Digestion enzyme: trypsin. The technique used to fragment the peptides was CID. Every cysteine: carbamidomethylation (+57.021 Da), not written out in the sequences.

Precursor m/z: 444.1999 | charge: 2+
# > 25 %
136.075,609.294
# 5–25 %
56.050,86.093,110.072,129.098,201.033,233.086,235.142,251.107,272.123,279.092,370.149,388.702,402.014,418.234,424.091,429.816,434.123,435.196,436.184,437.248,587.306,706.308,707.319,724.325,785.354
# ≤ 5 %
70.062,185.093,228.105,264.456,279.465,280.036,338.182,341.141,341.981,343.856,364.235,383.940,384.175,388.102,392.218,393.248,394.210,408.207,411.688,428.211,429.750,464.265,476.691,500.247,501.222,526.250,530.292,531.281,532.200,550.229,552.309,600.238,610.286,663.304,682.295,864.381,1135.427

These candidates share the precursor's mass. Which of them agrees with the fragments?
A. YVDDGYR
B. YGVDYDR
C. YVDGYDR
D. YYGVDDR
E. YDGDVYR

E, that is, YDGDVYR. Matched fragment ions of the b and y series: 2 for A, 2 for B, 2 for C, 1 for D and 5 for E.

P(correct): 85%
Fragment matches: Imm-Y (136.075) | y5 (609.294) | b2 (279.092) | y6 (724.325) | precursor-H2O++ (435.196) | a2 (251.107) | y3 (437.248) | internal-GDV (272.123) | y6-H2O (706.308) | y2 (338.182) | b5-H2O (532.200)